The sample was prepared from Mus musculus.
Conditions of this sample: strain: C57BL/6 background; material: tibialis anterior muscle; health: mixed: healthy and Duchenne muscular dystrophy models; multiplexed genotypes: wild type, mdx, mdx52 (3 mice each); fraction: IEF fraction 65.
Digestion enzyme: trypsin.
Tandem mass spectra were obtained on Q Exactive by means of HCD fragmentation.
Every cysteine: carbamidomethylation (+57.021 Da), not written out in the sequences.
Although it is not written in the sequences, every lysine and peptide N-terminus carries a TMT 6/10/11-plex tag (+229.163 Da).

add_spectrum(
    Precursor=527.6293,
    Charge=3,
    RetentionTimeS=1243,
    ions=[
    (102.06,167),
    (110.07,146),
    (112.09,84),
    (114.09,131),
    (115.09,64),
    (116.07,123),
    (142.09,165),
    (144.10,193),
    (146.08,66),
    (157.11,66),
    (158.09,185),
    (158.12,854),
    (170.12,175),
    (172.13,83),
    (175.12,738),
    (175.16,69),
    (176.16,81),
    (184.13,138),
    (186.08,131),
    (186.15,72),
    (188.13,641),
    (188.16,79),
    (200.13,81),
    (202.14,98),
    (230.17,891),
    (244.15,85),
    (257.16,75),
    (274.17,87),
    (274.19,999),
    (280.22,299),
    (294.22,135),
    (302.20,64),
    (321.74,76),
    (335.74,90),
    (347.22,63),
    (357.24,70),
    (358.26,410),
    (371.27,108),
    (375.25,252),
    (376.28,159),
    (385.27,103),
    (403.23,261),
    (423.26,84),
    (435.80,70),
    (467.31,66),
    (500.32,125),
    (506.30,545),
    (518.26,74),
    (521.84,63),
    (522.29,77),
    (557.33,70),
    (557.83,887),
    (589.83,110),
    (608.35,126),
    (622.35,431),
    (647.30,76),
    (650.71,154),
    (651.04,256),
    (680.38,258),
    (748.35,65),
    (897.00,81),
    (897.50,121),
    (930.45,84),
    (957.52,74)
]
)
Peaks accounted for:
  102.06 Imm-E
  112.09 Imm-R-17
  157.11 y1-18
  158.09 y1-17
  175.12 y1
  230.17 intact tag
  257.16 y2-17
  274.19 y2
  294.22 b1(2+)
  403.23 y3
  506.30 p-64(3+)
  518.26 y4
  589.83 b6(2+)
  647.30 y5
  748.35 y6
  930.45 y8-64
Possible identities:
* KM(+15.99)VTEDEVR (99%)
Mods: oxidation on M2
Formula: C61[13C]8H119N15[15N]2O22S
Calculated monoisotopic mass: 1579.8645 Da
Error: +1.0 ppm
Matched intensity: 36%
Bonds covered: 7 of 8
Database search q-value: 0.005
Taxon: Mus musculus
Order not shown by the fragments: M2-V3